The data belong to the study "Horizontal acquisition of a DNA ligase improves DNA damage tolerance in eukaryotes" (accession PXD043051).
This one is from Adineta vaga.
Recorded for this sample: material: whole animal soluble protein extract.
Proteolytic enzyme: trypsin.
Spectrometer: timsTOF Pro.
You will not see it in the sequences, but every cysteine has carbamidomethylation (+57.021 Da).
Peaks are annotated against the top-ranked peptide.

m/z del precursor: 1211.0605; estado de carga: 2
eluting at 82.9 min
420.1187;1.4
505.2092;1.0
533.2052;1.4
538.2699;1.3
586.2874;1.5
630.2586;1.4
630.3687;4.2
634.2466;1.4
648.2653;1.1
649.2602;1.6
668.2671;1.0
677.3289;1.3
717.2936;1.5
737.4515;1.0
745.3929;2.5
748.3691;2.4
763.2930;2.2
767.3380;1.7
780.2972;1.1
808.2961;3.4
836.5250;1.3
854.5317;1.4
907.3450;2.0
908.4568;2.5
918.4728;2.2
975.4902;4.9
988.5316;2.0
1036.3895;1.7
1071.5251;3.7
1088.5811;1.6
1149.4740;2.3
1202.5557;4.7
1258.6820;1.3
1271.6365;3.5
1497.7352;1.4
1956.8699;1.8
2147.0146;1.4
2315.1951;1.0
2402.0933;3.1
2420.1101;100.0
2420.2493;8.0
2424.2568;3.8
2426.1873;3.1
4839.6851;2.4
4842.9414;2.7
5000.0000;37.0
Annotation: 2420.1101 = precursor, 630.3687 = y5, 1071.5251 = y8, 1271.6365 = y10, 745.3929 = y6, 908.4568 = y7, 1149.4740 = b11, 763.2930 = b7, 907.3450 = b9, 1036.3895 = b10, 420.1187 = b4, 533.2052 = b5, 634.2466 = b6, 505.2092 = a5
Top hit: CDSGITEGSEISLYYDPLICK isolated at M+1 - 90%
Modifications: only the fixed ones | Chemical formula: C104H162N24O38S2 | Order not shown by the fragments: C1-G4, G8-S9, S12-L13, P17-K21
Probable second peptide in the scan: TCTGDLCPMQAVIGGIAAQEAMK, 2+, precursor 1211.57. Ions: 648.2653 = b6, 677.3289 = y6, 748.3691 = y7, 808.2961 = b7, 918.4728 = y9, 975.4902 = y10, 1088.5811 = y11, 1258.6820 = y13